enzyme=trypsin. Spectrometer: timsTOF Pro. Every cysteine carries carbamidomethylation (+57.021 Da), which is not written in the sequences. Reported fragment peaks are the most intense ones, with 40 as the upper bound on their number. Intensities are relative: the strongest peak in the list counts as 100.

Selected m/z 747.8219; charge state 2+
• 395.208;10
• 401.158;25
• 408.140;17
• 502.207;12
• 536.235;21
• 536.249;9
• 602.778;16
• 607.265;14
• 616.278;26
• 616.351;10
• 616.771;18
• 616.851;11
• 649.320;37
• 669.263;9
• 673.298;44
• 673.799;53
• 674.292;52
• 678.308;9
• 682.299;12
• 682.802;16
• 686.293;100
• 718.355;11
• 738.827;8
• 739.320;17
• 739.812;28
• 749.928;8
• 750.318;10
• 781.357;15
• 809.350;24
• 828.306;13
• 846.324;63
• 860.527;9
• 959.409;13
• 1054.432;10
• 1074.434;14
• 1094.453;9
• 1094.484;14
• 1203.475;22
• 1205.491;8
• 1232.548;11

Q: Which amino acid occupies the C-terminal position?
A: Methionine, i.e. M.

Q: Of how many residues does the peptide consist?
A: The peptide is 12 residues long.

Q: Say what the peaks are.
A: 401.158 y3 +HNM, 502.207 y4 +T, 686.293 y6 +PS, 846.324 y7 +C, 959.409 y8 +I, 1074.434 y9 +D, 1203.475 y10 +E, 536.235 b4, 649.320 b5 +I, 809.350 b6 +C, 1094.484 b9 +PST, 616.278 b10²⁺ +H, 673.298 b11²⁺ +N, 669.263 y6-NH3, 828.306 y7-H2O, 607.265 b10-H2O²⁺, 781.357 a6, 408.140 internal YED, 673.799 b11²⁺+i

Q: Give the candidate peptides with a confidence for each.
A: KYEDICPSTHNM, 99%